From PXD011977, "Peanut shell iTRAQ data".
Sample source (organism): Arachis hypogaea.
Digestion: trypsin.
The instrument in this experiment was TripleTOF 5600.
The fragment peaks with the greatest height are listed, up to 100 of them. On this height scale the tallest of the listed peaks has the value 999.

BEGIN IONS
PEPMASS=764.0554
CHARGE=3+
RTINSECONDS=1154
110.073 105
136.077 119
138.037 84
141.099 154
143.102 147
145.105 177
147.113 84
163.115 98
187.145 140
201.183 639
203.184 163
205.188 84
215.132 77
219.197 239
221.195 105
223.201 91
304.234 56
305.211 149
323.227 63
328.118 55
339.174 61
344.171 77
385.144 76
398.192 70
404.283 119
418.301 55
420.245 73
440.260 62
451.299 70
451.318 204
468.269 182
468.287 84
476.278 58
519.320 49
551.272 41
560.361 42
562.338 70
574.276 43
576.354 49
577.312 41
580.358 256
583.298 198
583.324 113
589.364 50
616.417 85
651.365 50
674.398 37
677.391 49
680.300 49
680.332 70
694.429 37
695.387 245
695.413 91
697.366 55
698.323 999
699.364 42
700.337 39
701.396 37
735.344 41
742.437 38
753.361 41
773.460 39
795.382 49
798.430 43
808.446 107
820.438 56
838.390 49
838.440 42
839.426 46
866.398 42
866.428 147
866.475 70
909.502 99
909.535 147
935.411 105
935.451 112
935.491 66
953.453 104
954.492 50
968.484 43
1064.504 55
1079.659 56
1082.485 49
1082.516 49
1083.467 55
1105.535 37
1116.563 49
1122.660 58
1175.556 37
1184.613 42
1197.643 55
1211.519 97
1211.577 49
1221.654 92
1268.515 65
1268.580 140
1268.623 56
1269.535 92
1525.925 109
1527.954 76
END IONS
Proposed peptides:
* [iTRAQ8plex]-YDDPASEEGITLDEK[iTRAQ8plex] - almost certain
Modifications: an iTRAQ 8-plex tag on the N-terminus and an iTRAQ 8-plex tag on K15
Formula: C85[13C]14H156N22[15N]2O37
Calculated monoisotopic mass: 2289.1474 Da
Precursor mass error: -1.3 ppm
Backbone bonds with an ion: 13 of 14
Protein match: SART-1 family protein (Ahy_A04g021487, A0A445DKH3)
Taxon: Arachis hypogaea
Residues the ladder does not order: T11-L12
Fragment annotation:
136.077 Imm-Y
305.211 intact tag
451.318 y1
468.269 b1
580.358 y2
583.298 b2
680.332 b3-H2O
695.387 y3
698.323 b3
795.382 b4
866.428 b5
909.535 y5
935.451 b6-H2O
953.453 b6
1064.504 b7-H2O
1082.485 b7
1211.519 b8
1268.580 b9